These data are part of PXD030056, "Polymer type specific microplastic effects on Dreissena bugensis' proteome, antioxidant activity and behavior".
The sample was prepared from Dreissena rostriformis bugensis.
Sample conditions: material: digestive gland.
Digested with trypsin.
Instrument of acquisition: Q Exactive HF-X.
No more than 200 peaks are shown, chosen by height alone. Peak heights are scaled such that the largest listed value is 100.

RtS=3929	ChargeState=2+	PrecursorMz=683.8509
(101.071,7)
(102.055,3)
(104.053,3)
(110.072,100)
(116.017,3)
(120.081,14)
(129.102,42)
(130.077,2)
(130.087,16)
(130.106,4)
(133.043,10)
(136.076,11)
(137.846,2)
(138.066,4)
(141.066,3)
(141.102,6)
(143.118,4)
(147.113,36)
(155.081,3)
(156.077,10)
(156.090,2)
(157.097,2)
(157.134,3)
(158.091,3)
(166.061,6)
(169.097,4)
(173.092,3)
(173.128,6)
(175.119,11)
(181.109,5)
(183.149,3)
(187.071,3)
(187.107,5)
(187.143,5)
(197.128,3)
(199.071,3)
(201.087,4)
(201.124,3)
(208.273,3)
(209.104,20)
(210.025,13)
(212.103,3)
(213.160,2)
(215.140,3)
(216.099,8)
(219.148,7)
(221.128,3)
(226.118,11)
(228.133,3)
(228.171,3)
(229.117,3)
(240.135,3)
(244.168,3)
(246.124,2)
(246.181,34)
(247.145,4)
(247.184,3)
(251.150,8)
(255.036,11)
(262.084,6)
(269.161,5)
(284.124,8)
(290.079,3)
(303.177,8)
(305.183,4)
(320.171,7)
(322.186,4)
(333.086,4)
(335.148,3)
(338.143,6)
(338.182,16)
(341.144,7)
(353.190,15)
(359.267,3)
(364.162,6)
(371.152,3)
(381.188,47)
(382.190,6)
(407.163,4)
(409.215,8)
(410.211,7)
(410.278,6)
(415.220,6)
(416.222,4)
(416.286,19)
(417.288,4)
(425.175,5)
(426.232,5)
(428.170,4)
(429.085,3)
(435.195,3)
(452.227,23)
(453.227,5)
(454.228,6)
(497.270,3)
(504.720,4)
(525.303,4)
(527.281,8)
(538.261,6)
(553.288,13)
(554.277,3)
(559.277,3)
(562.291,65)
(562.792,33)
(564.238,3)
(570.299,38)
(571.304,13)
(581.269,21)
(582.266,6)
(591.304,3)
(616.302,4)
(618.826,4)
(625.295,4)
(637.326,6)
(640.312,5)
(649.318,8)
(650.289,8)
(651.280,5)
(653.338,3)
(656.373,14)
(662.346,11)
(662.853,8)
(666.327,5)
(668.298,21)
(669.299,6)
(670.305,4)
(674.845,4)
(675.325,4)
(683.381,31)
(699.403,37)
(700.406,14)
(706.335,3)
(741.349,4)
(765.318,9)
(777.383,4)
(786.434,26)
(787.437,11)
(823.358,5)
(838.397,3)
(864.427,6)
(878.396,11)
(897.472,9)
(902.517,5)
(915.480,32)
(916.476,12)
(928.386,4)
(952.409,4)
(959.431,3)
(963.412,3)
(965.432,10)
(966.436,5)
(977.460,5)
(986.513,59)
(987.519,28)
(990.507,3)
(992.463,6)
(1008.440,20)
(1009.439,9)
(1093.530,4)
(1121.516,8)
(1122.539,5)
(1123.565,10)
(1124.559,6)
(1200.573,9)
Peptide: (+43.01)-SIHAESPGEGIVK (high, 90%)
Modified residues: carbamylation on the N-terminus
Theoretical neutral mass: 1365.6888 Da
Mass error: -1.2 ppm
Intensity explained: 60%
Bond coverage: 10 of 12
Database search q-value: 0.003
Order not shown by the fragments: P7-E9
Identified fragments: 110.072 H immonium, 562.291 y11^2+, 986.513 y10, 381.188 b3, 129.102 y1-18, 699.403 y7, 147.113 y1, 246.181 y2, 562.792 y11^2+ M+1, 915.480 y9, 987.519 y10 M+1, 786.434 y8, 452.227 b4, 668.298 b6, 581.269 b5, 209.104 int HA, 1008.440 b10, 416.286 y4, 130.087 y1-17, 353.190 a3, 700.406 y7 M+1, 553.288 y11-18^2+, 916.476 y9 M+1, 787.437 y8 M+1, 226.118 b2-18, 1123.565 y11, 897.472 y9-18, 1009.439 b10 M+1, 1121.516 b11, 650.289 b6-18, 284.124 int PGE, 251.150 int IH, 341.144 int PGEG, 338.143 int HAE, 382.190 b3 M+1, 454.228 int PGEGI, 669.299 b6 M+1, 1124.559 y11 M+1, 425.175 int HAES, 181.109 int HA-28, 453.227 b4 M+1, 201.087 int AE, 670.305 b6 M+2, 504.720 b10^2+, 618.826 y12^2+, 130.106 y1-18 M+1, 417.288 y4 M+1, 322.186 int IHA, 1093.530 a11, 674.845 parent-18^2+, 371.152 int ESPG, 247.184 y2 M+1, 102.055 E immonium, 359.267 y3, 173.092 int AE-28, 187.071 int GE, 228.171 y2-18, 155.081 int PG, 213.160 int IV